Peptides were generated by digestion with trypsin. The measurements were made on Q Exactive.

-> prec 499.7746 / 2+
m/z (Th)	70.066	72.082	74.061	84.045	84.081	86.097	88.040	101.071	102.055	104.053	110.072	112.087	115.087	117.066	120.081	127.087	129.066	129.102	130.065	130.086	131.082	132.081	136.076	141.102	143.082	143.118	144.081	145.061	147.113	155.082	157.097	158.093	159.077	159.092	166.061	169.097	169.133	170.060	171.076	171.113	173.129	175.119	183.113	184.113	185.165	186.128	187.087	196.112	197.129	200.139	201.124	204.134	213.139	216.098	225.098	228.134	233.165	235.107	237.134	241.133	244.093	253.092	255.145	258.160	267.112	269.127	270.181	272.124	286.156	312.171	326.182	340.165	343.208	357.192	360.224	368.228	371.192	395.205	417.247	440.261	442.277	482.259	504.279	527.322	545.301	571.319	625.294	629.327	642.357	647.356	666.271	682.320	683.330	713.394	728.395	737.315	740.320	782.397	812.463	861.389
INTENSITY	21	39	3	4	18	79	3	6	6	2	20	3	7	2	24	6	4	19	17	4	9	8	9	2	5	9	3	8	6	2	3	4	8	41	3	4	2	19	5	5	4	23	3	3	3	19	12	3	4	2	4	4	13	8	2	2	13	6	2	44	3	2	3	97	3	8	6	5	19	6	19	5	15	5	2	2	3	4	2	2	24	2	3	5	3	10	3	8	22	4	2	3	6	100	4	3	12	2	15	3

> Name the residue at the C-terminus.
R, arginine.

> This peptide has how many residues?
Length: 9 residues.

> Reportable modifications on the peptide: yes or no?
None to report.

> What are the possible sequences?
WVAAEVPAR
Assignment confidence: 99%

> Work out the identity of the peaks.
  175.119 y1 +R
  343.208 y3 +PA
  442.277 y4 +V
  571.319 y5 +E
  642.357 y6 +A
  713.394 y7 +A
  812.463 y8 +V
  286.156 b2 +WV
  357.192 b3 +A
  158.093 y1-NH3
  326.182 y3-NH3
  258.160 a2
  115.087 int. AA-CO
  141.102 int. PA-CO
  143.082 int. AA
  143.118 int. VA-CO
  169.097 int. PA
  169.133 int. VP-CO
  171.113 int. VA
  197.129 int. VP
  272.124 int. AAE
  371.192 int. VAAE
  70.066 immonium P
  72.082 immonium V
  84.045 immonium E-H2O
  102.055 immonium E
  112.087 immonium R-NH3
  159.092 immonium W

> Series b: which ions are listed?
b2 and b3.